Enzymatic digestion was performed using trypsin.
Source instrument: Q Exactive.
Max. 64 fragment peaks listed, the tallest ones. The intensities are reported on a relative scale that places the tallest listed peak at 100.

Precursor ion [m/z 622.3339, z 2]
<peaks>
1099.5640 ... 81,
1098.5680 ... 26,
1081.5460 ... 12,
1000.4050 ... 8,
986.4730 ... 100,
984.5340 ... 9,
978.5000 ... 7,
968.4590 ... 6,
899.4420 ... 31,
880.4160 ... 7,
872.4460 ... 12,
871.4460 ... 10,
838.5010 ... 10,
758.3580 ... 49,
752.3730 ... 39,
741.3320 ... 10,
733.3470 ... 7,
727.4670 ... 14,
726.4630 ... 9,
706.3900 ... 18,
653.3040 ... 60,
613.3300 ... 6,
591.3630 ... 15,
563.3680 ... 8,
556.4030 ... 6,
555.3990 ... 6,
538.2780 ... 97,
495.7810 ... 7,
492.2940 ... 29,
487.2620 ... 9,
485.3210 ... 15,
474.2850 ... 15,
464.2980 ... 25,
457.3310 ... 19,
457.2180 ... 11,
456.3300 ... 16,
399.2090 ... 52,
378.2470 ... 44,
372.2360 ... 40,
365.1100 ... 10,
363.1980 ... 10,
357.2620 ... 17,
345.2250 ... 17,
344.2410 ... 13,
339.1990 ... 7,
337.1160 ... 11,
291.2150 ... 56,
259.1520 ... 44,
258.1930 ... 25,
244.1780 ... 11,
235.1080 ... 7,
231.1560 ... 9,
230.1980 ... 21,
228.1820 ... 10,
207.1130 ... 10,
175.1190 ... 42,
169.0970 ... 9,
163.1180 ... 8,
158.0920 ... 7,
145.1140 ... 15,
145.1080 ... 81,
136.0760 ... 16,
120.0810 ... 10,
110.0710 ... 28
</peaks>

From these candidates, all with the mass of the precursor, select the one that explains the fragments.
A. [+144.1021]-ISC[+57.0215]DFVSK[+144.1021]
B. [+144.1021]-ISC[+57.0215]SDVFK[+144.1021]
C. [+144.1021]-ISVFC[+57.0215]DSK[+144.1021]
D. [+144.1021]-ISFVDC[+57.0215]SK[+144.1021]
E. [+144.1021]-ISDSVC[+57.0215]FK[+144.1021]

(D)

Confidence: 99%
Peaks accounted for: {"120.08": "Imm-F", "145.11": "cleaved tag", "207.11": "int SF-CO", "230.20": "a1", "235.11": "int SF", "258.19": "b1", "291.22": "y1", "345.23": "b2", "378.25": "y2", "464.30": "a3", "474.29": "b3-H2O", "492.29": "b3", "538.28": "y3", "563.37": "a4", "591.36": "b4", "613.33": "precursor-H2O^2", "653.30": "y4", "706.39": "b5", "752.37": "y5", "899.44": "y6", "968.46": "y7-H2O", "986.47": "y7"}